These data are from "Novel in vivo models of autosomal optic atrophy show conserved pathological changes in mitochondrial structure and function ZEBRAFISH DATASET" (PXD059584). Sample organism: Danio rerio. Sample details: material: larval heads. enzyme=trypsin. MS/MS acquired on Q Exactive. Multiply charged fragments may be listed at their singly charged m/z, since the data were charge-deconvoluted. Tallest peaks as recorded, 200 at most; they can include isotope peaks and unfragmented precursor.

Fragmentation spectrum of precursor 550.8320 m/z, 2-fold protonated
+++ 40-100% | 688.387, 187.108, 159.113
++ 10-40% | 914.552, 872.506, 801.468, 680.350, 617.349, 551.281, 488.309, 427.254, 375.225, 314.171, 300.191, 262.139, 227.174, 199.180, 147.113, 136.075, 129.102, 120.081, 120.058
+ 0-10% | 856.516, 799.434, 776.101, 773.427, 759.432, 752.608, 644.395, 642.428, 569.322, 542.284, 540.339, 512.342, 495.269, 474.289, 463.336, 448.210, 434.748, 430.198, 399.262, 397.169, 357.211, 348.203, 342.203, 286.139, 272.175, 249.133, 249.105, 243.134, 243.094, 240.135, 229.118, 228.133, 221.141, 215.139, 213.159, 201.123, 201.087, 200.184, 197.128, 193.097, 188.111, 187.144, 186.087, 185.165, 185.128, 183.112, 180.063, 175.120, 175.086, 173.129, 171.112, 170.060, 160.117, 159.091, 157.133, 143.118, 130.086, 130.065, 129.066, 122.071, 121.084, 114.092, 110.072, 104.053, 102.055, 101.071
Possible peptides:
1) SVLIAEILDK, 0.99
Modified residues: none
Chemical formula: C50H89N11O16
Precursor error: +0.5 ppm
Backbone bonds with an ion: 8 of 9
Neutral mass: 1099.649 Da
Stretches of unproven order: S1-V2
Fragment matches: 102.055: E immonium; 129.102: y(1)-H2O; 130.086: y(1)-NH3; 147.113: y(1); 157.133: IA-CO internal; 159.113: a(2); 160.117: a(2) iso1; 185.128: IA internal; 185.165: VL-CO internal; 187.108: b(2); 188.111: b(2) iso1; 199.180: LI-CO internal; 200.184: LI-CO internal iso1; 201.087: AE internal; 201.123: LD-CO internal; 213.159: VL internal; 215.139: EI-CO internal; 227.174: LI internal; 229.118: LD internal; 243.134: EI internal; 262.139: y(2); 300.191: b(3); 314.171: IAE internal; 342.203: ILD internal; 357.211: y(3)-H2O; 375.225: y(3); 427.254: LIAE internal; 488.309: y(4); 617.349: y(5); 688.387: y(6); 801.468: y(7); 914.552: y(8)